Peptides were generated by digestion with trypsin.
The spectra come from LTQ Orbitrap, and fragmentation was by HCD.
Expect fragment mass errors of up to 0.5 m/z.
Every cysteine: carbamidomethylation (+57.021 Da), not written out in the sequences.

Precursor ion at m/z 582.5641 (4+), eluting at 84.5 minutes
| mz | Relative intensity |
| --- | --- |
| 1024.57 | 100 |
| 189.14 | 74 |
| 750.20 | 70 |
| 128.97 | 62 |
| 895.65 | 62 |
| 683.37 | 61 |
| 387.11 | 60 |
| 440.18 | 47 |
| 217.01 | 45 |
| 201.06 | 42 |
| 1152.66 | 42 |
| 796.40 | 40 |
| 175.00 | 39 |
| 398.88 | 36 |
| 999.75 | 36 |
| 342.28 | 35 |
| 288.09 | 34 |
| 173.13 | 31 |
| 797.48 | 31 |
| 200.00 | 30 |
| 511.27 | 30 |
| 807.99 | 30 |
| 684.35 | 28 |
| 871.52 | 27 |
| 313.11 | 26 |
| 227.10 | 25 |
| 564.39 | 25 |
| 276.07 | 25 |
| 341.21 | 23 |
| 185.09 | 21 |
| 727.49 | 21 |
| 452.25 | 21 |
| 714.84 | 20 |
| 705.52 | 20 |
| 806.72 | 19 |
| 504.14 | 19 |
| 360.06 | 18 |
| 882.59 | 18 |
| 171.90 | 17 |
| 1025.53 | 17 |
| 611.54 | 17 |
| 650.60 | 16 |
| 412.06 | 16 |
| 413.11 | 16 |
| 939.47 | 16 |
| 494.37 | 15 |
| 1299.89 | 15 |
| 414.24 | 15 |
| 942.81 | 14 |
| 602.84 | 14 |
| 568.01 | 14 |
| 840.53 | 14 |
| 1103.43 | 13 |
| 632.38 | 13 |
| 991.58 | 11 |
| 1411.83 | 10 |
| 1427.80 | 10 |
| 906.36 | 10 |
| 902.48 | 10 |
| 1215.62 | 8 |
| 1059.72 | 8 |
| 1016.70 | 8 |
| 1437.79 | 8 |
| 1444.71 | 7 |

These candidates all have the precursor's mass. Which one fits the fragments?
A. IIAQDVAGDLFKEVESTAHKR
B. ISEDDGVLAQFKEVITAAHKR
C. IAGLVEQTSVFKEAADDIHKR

Answer: B, ISEDDGVLAQFKEVITAAHKR.

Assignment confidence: 99%
Peak labels:
173.13,a_2
175.00,y_1
201.06,b_2
342.28,y_6 2+
398.88,y_7 2+
440.18,y_3
511.27,y_4
564.39,y_5-H2O
568.01,y_10-H2O 2+
650.60,y_11 2+
683.37,y_6
684.35,y_6 M+1
705.52,y_12-H2O 2+
714.84,y_12 2+
750.20,y_13 2+
796.40,y_7
806.72,y_14 2+
895.65,y_8
999.75,y_18 2+
1024.57,y_9
1025.53,y_9 M+1
1152.66,y_10
1427.80,y_12